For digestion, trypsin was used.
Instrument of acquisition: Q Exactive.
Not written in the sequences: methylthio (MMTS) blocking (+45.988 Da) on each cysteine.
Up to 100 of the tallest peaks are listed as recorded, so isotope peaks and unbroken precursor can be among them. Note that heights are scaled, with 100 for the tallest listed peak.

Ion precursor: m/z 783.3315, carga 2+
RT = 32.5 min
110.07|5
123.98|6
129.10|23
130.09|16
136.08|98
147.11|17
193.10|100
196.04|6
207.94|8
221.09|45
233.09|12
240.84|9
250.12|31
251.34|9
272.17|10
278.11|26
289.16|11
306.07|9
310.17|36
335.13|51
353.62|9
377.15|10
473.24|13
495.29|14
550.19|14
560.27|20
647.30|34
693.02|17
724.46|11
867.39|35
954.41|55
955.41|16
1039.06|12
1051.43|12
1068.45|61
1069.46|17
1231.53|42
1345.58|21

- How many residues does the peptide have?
  Peptide length = 13 residues.

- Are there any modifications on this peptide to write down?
  Negative.

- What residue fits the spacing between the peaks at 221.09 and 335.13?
  Gap: 114.04 | Match: asparagine (N) | Residue mass: 114.04

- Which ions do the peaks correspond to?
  {"147.11": "y1 +K", "310.17": "y2 +Y", "473.24": "y3 +Y", "560.27": "y4 +S", "647.30": "y5 +S", "867.39": "y7 +GY", "954.41": "y8 +S", "1068.45": "y9 +N", "1231.53": "y10 +Y", "1345.58": "y11 +N", "221.09": "b2 +GY", "335.13": "b3 +N", "129.10": "y1-H2O", "130.09": "y1-NH3", "1051.43": "y9-NH3", "193.10": "a2", "250.12": "YN-CO internal", "278.11": "YN internal", "136.08": "immonium Y", "955.41": "y8 M+1", "1069.46": "y9 M+1"}

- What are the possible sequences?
  GYNYNSGYSSYYK (0.99)

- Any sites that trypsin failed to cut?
  Zero.

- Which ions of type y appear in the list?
  y1, y2, y3, y4, y5, y7, y8, y9, y10 and y11.